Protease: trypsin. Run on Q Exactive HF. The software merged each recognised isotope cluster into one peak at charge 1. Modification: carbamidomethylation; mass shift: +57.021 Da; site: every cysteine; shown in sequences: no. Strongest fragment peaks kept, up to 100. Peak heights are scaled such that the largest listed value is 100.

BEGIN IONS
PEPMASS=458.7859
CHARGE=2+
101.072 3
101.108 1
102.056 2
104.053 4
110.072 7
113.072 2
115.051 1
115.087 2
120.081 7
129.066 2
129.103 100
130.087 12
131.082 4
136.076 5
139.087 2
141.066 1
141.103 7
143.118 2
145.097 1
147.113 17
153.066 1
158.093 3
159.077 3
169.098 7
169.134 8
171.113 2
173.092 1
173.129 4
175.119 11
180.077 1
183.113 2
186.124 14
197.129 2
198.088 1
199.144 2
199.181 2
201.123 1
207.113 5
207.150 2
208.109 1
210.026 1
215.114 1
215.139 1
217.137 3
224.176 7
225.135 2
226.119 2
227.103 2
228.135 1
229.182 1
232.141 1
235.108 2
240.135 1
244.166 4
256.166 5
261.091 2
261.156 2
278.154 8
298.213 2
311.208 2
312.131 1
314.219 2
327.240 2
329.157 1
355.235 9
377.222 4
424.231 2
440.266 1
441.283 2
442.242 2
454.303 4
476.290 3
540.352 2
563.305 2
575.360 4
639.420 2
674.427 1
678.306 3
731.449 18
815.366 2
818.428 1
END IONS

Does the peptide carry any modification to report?
No, none.

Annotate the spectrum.
y1 = 147.113; y2 = 278.154; y3 = 377.222; y4 = 476.290; y5 = 575.360; y6 = 674.427; y7 = 731.449; b2 = 186.124; b5 = 441.283; b6 = 540.352; b7 = 639.420; y1-18 = 129.103; y1-17 = 130.087; b2-17 = 169.098; b3-18 = 225.135; b3-17 = 226.119; b7-18^2+ = 311.208; internal GVV = 256.166; internal VVV = 298.213; internal GVVV = 355.235; K immonium = 101.108; M immonium = 104.053

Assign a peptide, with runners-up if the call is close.
GKGVVVVMK, probability 0.99